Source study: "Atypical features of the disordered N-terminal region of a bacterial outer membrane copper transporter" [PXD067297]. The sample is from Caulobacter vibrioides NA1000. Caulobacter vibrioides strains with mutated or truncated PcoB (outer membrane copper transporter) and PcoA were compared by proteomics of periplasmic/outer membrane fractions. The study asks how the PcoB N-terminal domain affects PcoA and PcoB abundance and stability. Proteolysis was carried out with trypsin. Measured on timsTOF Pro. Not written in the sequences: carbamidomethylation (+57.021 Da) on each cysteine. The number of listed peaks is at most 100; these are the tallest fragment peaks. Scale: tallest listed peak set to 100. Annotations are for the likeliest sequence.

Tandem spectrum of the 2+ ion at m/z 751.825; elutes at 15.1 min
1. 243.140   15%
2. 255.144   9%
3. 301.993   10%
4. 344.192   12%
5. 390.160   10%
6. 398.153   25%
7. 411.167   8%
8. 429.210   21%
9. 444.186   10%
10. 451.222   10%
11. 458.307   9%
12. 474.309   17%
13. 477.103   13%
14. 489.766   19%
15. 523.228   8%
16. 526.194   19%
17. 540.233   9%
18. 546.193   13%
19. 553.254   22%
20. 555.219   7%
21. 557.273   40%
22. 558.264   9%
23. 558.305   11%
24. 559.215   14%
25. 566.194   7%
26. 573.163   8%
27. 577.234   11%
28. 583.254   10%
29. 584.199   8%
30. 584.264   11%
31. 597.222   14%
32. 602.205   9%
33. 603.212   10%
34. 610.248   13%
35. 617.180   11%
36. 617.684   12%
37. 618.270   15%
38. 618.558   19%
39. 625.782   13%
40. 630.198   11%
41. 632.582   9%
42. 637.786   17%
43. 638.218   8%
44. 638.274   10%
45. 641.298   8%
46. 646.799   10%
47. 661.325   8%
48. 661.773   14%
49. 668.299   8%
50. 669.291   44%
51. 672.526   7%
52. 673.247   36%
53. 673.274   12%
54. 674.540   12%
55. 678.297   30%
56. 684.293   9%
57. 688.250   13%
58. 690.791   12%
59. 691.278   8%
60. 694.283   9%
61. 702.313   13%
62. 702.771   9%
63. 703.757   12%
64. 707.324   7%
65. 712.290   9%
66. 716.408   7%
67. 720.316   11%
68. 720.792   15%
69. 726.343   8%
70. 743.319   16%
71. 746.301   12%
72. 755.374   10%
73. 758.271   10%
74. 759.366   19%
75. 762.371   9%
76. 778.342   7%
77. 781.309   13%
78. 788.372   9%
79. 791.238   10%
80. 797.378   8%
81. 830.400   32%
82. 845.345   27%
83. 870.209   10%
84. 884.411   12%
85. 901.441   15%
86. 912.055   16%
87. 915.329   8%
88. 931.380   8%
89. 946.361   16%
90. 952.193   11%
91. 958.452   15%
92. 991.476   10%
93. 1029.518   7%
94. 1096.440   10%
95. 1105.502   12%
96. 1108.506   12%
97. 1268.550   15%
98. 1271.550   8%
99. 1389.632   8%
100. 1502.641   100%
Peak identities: precursor (1502.641), b13-H2O 2+ (669.291), b5 (557.273), y6 (673.247), b8 (830.400), b13 2+ (678.297), y8 (845.345), y3 (398.153), b11 2+ (553.254), b4 (429.210), b7 (759.366), precursor-NH3 2+ (743.319), b12 (1268.550), b10 (958.452), b9 (901.441), b12-H2O 2+ (625.782), b11 (1105.502), b9-NH3 (884.411), b9 2+ (451.222), b5-NH3 (540.233), y5 (602.205), y5-H2O (584.199), b6-NH3 (641.298)
Best candidate: NKGEQTTAAGM[Oxidation]YSE (confidence 99%)
Elemental formula: C60H95N17O26S | Calculated monoisotopic mass: 1501.6355 Da | Bond coverage: 10 of 13 | Protein match: Bifunctional protein FolD (folD, B8H4A3) | Protein positions: 54-67 | Protein's organism: Caulobacter vibrioides | Specificity: one end was not made by the enzyme | Stretches of unproven order: N1-E4